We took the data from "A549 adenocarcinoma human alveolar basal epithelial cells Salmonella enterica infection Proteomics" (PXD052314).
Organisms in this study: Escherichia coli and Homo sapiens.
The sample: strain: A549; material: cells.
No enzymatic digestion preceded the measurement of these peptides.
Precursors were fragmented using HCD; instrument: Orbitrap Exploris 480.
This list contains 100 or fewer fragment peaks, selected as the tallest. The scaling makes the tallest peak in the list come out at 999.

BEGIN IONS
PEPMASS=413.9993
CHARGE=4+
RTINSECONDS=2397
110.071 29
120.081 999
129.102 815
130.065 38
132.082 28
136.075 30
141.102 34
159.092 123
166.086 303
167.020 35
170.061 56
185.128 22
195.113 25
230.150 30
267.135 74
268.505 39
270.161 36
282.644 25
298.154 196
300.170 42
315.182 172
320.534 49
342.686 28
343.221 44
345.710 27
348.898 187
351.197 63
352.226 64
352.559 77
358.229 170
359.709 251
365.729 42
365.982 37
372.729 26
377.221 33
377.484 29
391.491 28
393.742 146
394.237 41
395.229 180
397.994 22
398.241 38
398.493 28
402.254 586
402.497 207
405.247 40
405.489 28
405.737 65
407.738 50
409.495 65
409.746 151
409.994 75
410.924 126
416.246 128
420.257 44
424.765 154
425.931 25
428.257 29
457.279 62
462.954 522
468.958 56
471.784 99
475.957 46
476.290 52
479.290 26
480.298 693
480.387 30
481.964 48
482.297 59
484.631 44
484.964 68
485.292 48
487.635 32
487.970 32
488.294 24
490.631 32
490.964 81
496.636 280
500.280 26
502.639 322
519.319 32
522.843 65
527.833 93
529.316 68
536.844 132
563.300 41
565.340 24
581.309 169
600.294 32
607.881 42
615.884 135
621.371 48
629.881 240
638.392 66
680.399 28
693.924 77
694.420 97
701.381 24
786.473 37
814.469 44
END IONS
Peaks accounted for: 166.086 is y1 +F, 267.135 is y2 +T, 395.229 is y3 +K, 581.309 is y4 +W, 359.709 is b5 2+, 480.298 is b7 2+ +IK, 320.534 is b7 3+, 536.844 is b8 2+ +L, 358.229 is b8 3+, 629.881 is b9 2+ +W, 420.257 is b9 3+, 693.924 is b10 2+ +K, 462.954 is b10 3+, 496.636 is b11 3+ +T, 377.221 is y3-H2O, 563.300 is y4-H2O, 282.644 is y4-NH3 2+, 701.381 is b5-NH3, 351.197 is b5-NH3 2+, 814.469 is b6-NH3, 407.738 is b6-NH3 2+, 471.784 is b7-NH3 2+, 527.833 is b8-H2O 2+, 621.371 is b9-NH3 2+, 409.495 is prec-H2O 4+, 409.746 is prec-NH3 4+, 230.150 is internal KT, 300.170 is internal LW, 315.182 is internal WK, 529.316 is internal LWKT, 120.081 is imm(F), 136.075 is imm(Y), 159.092 is imm(W), 409.994 is prec-NH3 4+ M+1, 694.420 is b10 2+ M+1
Candidates, best first:
1) KRRYNIKLWKTF (prob. 0.99)
Modified residues: none | Calculated mass: 1651.9675 Da | Error: +0.4 ppm | Cleavages seen: 6 of 11 | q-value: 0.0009 | Neutral mass: 1651.968 Da | Residues the ladder does not order: K1-N5, I6-K7